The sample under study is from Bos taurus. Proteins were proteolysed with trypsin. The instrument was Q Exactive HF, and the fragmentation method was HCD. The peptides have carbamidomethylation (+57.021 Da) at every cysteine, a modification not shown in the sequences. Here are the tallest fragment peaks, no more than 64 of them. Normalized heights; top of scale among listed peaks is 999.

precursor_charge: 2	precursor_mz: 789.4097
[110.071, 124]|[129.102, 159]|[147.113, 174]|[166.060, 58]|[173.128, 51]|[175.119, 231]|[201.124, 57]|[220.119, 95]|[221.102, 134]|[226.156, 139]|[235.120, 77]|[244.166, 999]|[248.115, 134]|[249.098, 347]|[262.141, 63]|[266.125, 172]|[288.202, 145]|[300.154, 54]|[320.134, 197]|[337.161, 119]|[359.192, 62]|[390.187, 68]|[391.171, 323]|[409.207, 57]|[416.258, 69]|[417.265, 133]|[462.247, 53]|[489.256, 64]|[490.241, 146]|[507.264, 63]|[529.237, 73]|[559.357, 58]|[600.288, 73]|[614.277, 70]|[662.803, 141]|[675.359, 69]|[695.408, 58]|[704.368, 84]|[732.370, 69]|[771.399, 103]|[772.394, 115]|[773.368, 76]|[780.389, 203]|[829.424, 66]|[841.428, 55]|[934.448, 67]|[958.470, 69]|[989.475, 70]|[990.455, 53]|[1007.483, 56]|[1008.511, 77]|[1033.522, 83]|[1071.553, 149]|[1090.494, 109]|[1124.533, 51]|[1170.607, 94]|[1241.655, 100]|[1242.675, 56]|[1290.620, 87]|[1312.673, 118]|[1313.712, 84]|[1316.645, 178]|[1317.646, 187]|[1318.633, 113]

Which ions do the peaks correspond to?
y1: 147.113
y2: 244.166
y3: 359.192
y7: 829.424
y8: 958.470
y9: 1071.553
y10: 1170.607
y11: 1241.655
y12: 1312.673
b2: 266.125
b3: 337.161
b5: 507.264
b9: 1007.483
y1-H2O: 129.102
y2-H2O: 226.156
b2-H2O: 248.115
b2-NH3: 249.098
b3-NH3: 320.134
b4-H2O: 390.187
b4-NH3: 391.171
b5-H2O: 489.256
b5-NH3: 490.241
b7-NH3: 732.370
b9-H2O: 989.475
b9-NH3: 990.455
b12-H2O: 1316.645
b12-NH3: 1317.646
immonium H: 110.071

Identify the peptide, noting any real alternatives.
1. QHAAVLEEEVLDPK (prob. 0.99)